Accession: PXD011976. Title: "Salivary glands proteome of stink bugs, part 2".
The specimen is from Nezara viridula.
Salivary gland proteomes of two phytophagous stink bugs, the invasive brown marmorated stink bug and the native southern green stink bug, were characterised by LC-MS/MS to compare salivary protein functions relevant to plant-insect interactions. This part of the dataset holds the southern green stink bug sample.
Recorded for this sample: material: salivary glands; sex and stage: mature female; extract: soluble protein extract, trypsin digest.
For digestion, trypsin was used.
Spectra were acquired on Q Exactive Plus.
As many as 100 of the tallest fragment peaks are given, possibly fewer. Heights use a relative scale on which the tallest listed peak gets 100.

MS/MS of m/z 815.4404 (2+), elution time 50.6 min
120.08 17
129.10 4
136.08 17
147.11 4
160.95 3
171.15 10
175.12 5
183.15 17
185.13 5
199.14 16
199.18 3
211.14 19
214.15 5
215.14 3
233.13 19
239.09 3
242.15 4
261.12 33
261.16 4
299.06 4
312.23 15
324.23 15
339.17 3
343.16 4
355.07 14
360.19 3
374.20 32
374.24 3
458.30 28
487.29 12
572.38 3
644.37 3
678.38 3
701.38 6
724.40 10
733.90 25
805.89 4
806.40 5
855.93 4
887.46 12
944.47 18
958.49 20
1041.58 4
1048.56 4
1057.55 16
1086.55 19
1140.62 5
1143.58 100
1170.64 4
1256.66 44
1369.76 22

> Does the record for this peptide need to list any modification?
No, none to report.

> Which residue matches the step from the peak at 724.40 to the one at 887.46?
The interval measures 163.06 and matches tyrosine (Y), residue mass 163.06.

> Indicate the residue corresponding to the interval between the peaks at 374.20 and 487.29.
That is a gap of 113.09, so it matches leucine or isoleucine (L/I) (residue mass 113.08).

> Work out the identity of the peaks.
175.12 -> y1, 724.40 -> y6, 887.46 -> y7, 958.49 -> y8, 1086.55 -> y10, 1143.58 -> y11, 1256.66 -> y12, 1369.76 -> y13, 733.90 -> y14^2, 261.12 -> b2, 374.20 -> b3, 487.29 -> b4, 233.13 -> a2, 183.15 -> int(PL-28), 211.14 -> int(PL), 215.14 -> int(TL), 261.16 -> int(LF), 324.23 -> int(PLL), 120.08 -> imm. F, 136.08 -> imm. Y

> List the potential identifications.
YPLLGGAAYSTLFTR
ID confidence: 0.90

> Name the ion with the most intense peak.
You are looking at y11 at m/z 1143.58, which corresponds to the last 11 residues (GGAAYSTLFTR), charge 1+.

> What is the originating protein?
Beta-1,4-mannosyltransferase (NEZAVI_LOCUS7783, A0A9P0HA14), residues 213 to 227.

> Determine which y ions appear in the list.
y1, y6, y7, y8, y10, y11, y12, y13 and y14.

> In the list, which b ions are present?
b2, b3 and b4.